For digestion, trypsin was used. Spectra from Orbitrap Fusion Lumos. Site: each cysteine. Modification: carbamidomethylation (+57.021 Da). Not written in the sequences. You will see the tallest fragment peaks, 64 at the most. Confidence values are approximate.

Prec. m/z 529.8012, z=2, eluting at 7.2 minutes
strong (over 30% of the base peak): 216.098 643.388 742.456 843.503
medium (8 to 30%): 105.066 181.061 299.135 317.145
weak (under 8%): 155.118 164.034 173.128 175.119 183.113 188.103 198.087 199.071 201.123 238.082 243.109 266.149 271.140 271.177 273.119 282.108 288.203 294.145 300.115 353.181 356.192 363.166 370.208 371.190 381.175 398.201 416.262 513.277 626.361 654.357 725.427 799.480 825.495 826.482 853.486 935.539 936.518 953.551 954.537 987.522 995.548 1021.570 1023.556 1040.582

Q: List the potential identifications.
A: SQTVLNQLR
Match confidence: almost certain, 99%

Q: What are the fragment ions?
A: 173.128 (int TV-28), 175.119 (y1), 183.113 (int TV-18), 188.103 (a2), 198.087 (b2-18), 199.071 (b2-17), 201.123 (int TV), 216.098 (b2), 243.109 (int NQ), 271.177 (y2-17), 288.203 (y2), 299.135 (b3-18), 300.115 (b3-17), 317.145 (b3), 356.192 (int LNQ), 398.201 (b4-18), 416.262 (y3), 513.277 (y4-17), 626.361 (y5-17), 643.388 (y5), 725.427 (y6-17), 742.456 (y6), 825.495 (y7-18), 826.482 (y7-17), 843.503 (y7), 953.551 (y8-18), 954.537 (y8-17)

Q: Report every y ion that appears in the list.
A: y1, y2, y3, y5, y6 and y7.